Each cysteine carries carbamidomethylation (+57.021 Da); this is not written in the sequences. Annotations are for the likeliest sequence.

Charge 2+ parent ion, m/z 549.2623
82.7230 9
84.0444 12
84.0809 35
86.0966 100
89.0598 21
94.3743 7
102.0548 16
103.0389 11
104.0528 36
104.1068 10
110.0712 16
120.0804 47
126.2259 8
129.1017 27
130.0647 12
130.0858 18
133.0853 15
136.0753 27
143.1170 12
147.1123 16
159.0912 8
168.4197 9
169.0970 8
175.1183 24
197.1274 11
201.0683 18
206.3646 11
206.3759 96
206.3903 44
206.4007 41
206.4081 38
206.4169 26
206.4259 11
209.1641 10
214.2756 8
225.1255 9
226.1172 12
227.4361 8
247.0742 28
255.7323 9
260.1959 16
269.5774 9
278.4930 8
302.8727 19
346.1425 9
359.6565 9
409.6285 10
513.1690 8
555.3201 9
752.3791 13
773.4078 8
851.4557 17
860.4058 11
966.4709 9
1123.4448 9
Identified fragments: 147.1123 = y1 +K, 260.1959 = y2 +L, 752.3791 = y6, 851.4557 = y7 +V, 966.4709 = y8 +N[Deamidated], 247.0742 = b2 +MN[Deamidated], 346.1425 = b3 +V, 129.1017 = y1-H2O, 130.0858 = y1-NH3, 84.0444 = imm. E-H2O, 84.0809 = imm. K-NH3, 86.0966 = imm. L/I, 102.0548 = imm. E, 104.0528 = imm. M, 120.0804 = imm. F
Proposed sequence: MN[Deamidated]VFDTELK
Estimated probability: 0.99
Next best: none close
Modifications: deamidation on N2 | Chemical formula: C48H76N10O17S | Theoretical neutral mass: 1096.5111 Da | Intensity explained: 38% | Bond coverage: 5 of 8 | From protein: Sarcoplasmic/endoplasmic reticulum calcium ATPase 2 (Atp2a2, O55143) | Neutral mass: 1096.510 Da | Order not shown by the fragments: F4-E7

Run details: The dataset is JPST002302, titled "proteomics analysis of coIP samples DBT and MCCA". Species: Mus musculus. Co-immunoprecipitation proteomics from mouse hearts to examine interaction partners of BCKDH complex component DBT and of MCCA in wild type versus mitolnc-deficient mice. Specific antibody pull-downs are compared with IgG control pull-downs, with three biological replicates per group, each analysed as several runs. Conditions of this sample: genotype: wild type; treatment: IgG control pull-down. Peptides were generated by digestion with trypsin. Acquisition: HCD on Q Exactive.